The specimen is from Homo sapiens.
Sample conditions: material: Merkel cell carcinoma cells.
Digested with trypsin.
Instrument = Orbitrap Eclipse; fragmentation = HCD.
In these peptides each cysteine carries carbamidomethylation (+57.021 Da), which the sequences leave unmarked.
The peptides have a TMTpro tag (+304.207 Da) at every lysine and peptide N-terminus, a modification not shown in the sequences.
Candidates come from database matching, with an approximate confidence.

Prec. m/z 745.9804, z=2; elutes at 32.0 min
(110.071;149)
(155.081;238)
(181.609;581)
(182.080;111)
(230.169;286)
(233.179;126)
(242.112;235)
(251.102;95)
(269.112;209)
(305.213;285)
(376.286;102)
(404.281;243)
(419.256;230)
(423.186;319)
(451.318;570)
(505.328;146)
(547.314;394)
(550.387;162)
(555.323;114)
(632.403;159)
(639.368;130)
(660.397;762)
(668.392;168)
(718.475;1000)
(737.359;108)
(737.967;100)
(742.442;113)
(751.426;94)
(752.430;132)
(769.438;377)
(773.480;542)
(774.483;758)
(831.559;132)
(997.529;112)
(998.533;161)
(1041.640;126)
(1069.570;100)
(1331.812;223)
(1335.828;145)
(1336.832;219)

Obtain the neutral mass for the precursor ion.
1489.946 Da, from (m/z − 1.00728) × 2.

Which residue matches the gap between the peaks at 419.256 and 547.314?
The difference is 128.058, which corresponds to glutamine (Q), residue mass 128.059.

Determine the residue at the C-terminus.
Lysine, symbol K.

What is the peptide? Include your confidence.
NQLLPAVK
Estimated confidence: confident
Other contenders: -

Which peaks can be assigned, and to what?
451.318: y1+
550.387: y2+
718.475: y4+
831.559: y5+
419.256: b1+
547.314: b2+
660.397: b3+
773.480: b4+
632.403: a3+
305.213: cleaved tag